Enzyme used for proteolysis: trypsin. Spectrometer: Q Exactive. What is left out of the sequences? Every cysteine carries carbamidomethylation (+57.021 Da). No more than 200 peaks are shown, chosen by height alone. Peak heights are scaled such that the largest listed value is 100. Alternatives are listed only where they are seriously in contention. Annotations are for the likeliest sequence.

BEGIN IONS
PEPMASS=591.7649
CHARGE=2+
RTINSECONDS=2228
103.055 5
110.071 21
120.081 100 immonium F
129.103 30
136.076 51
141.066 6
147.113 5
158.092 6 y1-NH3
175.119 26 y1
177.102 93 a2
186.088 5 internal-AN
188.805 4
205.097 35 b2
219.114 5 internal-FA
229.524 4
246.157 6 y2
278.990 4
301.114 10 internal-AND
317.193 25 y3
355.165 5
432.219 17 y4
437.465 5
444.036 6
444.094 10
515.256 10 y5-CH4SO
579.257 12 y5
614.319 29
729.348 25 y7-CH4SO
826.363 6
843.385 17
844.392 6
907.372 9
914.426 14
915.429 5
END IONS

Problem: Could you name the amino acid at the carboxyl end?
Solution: R, arginine.

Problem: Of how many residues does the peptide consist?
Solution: Its length is 11 residues.

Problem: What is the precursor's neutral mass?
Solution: The calculation (m/z − 1.00728) × 2 returns 1181.515 Da.

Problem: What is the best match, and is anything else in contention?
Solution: GFANDVM[+15.9949]DAAR
Confidence: high

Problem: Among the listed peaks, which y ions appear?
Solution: y1, y2, y3, y4 and y5.

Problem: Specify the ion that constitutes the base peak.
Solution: That peak, m/z 120.081, is immonium F: the immonium ion of phenylalanine.

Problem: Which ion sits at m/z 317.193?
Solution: m/z 317.193 is labelled y3, which refers to the last 3 residues (AAR), charge 1+.